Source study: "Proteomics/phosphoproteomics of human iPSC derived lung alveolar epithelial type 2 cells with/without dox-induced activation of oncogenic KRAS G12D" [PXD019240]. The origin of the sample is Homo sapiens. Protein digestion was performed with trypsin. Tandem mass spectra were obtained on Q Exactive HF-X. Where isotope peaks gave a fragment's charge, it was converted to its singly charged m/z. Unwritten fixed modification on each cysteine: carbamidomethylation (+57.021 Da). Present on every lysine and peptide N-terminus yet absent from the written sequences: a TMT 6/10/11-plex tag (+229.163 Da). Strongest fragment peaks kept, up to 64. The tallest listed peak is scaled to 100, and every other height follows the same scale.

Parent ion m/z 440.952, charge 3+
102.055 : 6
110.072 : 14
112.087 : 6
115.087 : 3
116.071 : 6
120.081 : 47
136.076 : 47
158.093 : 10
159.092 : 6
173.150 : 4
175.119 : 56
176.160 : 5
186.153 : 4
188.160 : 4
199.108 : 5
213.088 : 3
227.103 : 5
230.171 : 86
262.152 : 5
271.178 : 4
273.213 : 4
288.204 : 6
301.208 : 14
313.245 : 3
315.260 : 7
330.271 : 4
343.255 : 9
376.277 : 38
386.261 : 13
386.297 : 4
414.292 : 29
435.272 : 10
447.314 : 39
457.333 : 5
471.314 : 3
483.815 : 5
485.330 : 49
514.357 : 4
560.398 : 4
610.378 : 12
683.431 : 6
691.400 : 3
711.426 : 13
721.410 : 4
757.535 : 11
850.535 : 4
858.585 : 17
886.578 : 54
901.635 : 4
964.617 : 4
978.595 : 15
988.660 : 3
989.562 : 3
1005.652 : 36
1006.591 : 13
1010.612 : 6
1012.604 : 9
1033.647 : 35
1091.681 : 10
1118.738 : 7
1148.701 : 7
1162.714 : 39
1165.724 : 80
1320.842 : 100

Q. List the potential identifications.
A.
1) IGKEFIR (confidence 98%)

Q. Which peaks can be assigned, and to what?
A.
102.055,Imm-E
112.087,Imm-R-NH3
120.081,Imm-F
158.093,y1-NH3
175.119,y1
230.171,cleaved tag
271.178,y2-NH3
288.204,y2
315.260,a1
343.255,b1
435.272,y3
691.400,internal GKEF
757.535,b3
858.585,a4
886.578,b4
978.595,y6
1005.652,a5
1033.647,b5
1320.842,precursor

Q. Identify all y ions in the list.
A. y1, y2, y3 and y6.

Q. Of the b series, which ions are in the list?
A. b1, b3, b4 and b5.

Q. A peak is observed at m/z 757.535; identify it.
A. m/z 757.535: b3, the first 3 residues (IGK), charge 1+.

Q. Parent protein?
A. Zinc finger protein 830 (ZNF830, Q96NB3), residues 138 to 144.